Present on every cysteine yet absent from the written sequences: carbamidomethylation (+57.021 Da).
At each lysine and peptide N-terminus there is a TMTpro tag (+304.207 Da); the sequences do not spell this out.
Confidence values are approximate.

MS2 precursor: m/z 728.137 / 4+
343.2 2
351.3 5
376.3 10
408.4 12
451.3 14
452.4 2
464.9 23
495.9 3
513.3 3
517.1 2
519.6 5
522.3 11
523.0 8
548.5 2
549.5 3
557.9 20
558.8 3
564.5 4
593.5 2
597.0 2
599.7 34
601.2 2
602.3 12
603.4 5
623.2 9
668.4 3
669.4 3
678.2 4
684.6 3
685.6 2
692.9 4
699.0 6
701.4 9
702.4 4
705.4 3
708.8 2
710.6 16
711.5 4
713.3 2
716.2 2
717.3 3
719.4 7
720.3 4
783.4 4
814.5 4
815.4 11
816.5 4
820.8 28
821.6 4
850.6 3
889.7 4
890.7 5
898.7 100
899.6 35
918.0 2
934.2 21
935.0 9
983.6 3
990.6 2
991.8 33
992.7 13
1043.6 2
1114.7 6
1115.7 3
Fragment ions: 898.7: y13^2, 599.7: y13^3, 991.8: y15^2, 820.8: b13^2, 464.9: b6^2, 934.2: y14^2, 557.9: b8^2, 451.3: y1, 602.3: b3, 408.4: b5^2, 815.4: b5, 522.3: b7^2, 376.3: b1, 623.2: y14^3, 701.4: b4, 1114.7: b8, 603.4: b3 iso1, 702.4: b4 iso1, 816.5: b5 iso1, 564.5: y2, 1043.6: b7, 452.4: y1 iso1
Proposed peptide: APEVNLN[+0.9840]APDVDVHGPDWNLK [more likely than not] / APEVN[+0.9840]LNAPDVDVHGPDWNLK [less likely]
Too few site-determining ions to place the modification firmly.

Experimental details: Sample: Homo sapiens. Recorded for this sample: strain: HEK293A; material: cells; extract: streptavidin pulldown of biotinylated proteins; multiplexed conditions: Galphaq(Q209L)-TurboID, Galphaq(wild type)-TurboID, TurboID-CaaX control. The digestion used trypsin. Recorded with CID fragmentation (instrument: Orbitrap Fusion). MS2 resolution: low (0.5 m/z tolerance).